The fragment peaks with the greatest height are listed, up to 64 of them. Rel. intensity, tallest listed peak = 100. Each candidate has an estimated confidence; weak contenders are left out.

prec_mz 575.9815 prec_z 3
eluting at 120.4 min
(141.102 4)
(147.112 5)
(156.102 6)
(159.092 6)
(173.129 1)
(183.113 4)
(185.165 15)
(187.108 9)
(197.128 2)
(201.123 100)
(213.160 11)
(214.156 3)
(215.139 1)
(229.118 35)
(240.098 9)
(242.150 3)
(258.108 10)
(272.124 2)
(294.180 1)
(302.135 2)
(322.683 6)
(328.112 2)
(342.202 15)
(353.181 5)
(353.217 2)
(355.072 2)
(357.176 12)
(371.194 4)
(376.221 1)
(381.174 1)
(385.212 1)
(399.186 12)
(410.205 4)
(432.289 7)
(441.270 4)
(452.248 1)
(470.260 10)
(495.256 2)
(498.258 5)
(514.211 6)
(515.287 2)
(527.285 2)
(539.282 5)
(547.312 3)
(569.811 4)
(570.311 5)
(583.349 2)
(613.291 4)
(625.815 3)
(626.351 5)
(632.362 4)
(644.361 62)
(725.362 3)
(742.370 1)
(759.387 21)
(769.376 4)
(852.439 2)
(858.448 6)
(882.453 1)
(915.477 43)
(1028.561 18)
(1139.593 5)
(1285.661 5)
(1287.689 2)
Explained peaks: y1 (147.112), y4 (547.312), y5 (644.361), y5++ (322.683), y6 (759.387), y7 (858.448), y8 (915.477), y9 (1028.561), y11 (1285.661), b2 (229.118), b3 (342.202), b4 (441.270), b5 (570.311), y5-H2O (626.351), y6-H2O++ (371.194), y10-NH3 (1139.593), y10-H2O++ (569.811), a2 (201.123), int(IV-CO) (185.165), int(IV) (213.160), int(QL-CO) (214.156), int(EQ-H2O) (240.098), int(QL) (242.150), int(EQ) (258.108), int(GVD) (272.124), int(DK[Carboxymethyl]) (302.135), int(DPD) (328.112), int(VEQ) (357.176), int(PDK[Carboxymethyl]) (399.186), int(IVEQ) (470.260), int(PDK[Carboxymethyl]V) (498.258), int(DPDK[Carboxymethyl]) (514.211)
Match: DIIVEQLGVDPDK[Carboxymethyl]VK
Estimated confidence: 65%
Alternatives: DIIVEQLGVDPDKVK[Carboxymethyl] (prob. 5%)

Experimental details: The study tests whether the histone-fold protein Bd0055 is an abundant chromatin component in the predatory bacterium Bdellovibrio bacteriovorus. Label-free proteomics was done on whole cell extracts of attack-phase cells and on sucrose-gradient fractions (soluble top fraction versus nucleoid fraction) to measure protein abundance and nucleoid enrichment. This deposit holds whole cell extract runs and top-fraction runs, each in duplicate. Conditions of this sample: organism: Bdellovibrio bacteriovorus; material: cells; extract: whole cell extract; method: Q Exactive, HCD, 120 min gradient. The sample was digested using trypsin. Fragmentation was carried out by HCD.